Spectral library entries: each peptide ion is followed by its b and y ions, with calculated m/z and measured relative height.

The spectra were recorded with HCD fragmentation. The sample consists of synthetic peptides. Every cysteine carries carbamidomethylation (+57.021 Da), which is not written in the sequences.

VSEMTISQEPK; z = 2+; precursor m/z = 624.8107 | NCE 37
147.113(1036) <y_1>
187.108(2529) <b_2>
244.166(10000) <y_2>
316.150(1573) <b_3>
373.208(1093) <y_3>
447.191(92) <b_4>
501.267(1027) <y_4>
548.238(183) <b_5>
588.299(8281) <y_5>
701.383(4290) <y_6>
802.430(6313) <y_7>
933.471(3408) <y_8>
1062.514(1370) <y_9>
1149.546(1949) <y_10>

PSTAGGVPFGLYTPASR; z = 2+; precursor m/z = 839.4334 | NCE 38
175.119(1460) <y_1>
185.092(1177) <b_2>
262.151(176) <y_2>
286.140(1169) <b_3>
333.188(126) <y_3>
357.177(448) <b_4>
430.241(2012) <y_4>
471.220(605) <b_6>
506.267(198) <y_9++>
531.289(701) <y_5>
554.793(184) <y_10++>
570.288(287) <b_7>
694.352(956) <y_6>
807.436(427) <y_7>
864.457(1327) <y_8>
1011.526(664) <y_9>
1108.579(10000) <y_10>
1207.647(386) <y_11>
1264.668(616) <y_12>
1321.690(1309) <y_13>
1392.727(637) <y_14>
1493.775(303) <y_15>
1580.807(335) <y_16>

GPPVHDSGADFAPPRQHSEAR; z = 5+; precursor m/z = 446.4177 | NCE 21
155.081(2013) <b_2>
175.119(55) <y_1>
231.619(98) <y_4++>
244.634(73) <b_5++>
246.156(242) <y_2>
252.134(70) <b_3>
359.856(1842) <y_9+++>
375.199(65) <y_3>
383.535(411) <y_10+++>
432.558(708) <y_11+++>
462.231(298) <y_4>
467.207(605) <b_10++>
470.901(414) <y_12+++>
490.755(1220) <y_8++>
494.580(197) <y_13+++>
513.587(238) <y_14+++>
539.281(10000) <y_9++>
540.741(178) <b_11++>
542.597(227) <y_15+++>
543.930(131) <b_16+++>
574.800(2078) <y_10++>
580.940(168) <y_16+++>
626.626(742) <y_17+++>
648.334(836) <y_11++>
705.847(598) <y_12++>
769.877(69) <y_14++>
933.406(241) <b_10>

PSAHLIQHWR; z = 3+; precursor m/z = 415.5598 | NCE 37
175.119(10000) <y_1>
185.092(2764) <b_2>
197.098(435) <b_4++>
249.632(231) <y_3++>
361.198(2729) <y_2>
393.188(2534) <b_4>
495.275(424) <y_7++>
498.257(2244) <y_3>
626.316(3364) <y_4>
739.400(3765) <y_5>
852.484(3574) <y_6>
989.543(197) <y_7>

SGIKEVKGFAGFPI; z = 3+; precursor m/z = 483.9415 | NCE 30
132.102(227) <y_1>
145.061(136) <b_2>
229.155(10000) <y_2>
258.145(440) <b_3>
376.223(61) <y_3>
386.240(231) <b_4>
400.237(122) <b_8++>
473.771(363) <b_9++>
509.290(325) <b_10++>
515.282(1144) <b_5>
537.801(1298) <b_11++>
611.335(2529) <b_12++>
614.351(2083) <b_6>
659.861(78) <b_13++>
742.446(381) <b_7>
799.467(279) <b_8>
946.536(508) <b_9>
1017.573(163) <b_10>
1074.594(290) <b_11>

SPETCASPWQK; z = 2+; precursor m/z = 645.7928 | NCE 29
147.113(2451) <y_1>
185.092(6216) <b_2>
275.171(2212) <y_2>
314.135(4399) <b_3>
415.182(2308) <b_4>
438.705(242) <y_7++>
461.251(1091) <y_3>
489.229(252) <y_8++>
558.303(8872) <y_4>
575.213(634) <b_5>
602.277(6636) <y_10++>
645.336(7939) <y_5>
716.373(4805) <y_6>
733.282(1565) <b_7>
830.335(207) <b_8>
876.403(6831) <y_7>
977.451(10000) <y_8>
1016.414(836) <b_9>
1106.494(4949) <y_9>
1144.473(507) <b_10>

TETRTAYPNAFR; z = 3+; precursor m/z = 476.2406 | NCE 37
175.119(2961) <y_1>
231.098(1069) <b_2>
244.627(166) <b_4++>
295.151(246) <b_5++>
302.664(1851) <y_5++>
322.187(872) <y_2>
330.669(194) <b_6++>
393.224(2507) <y_3>
470.238(253) <y_8++>
488.246(1129) <b_4>
507.267(5703) <y_4>
548.288(203) <y_9++>
589.294(1659) <b_5>
598.812(2910) <y_10++>
604.320(10000) <y_5>
660.331(4966) <b_6>
663.333(760) <y_11++>
767.383(539) <y_6>
823.394(2334) <b_7>
838.421(357) <y_7>
939.468(519) <y_8>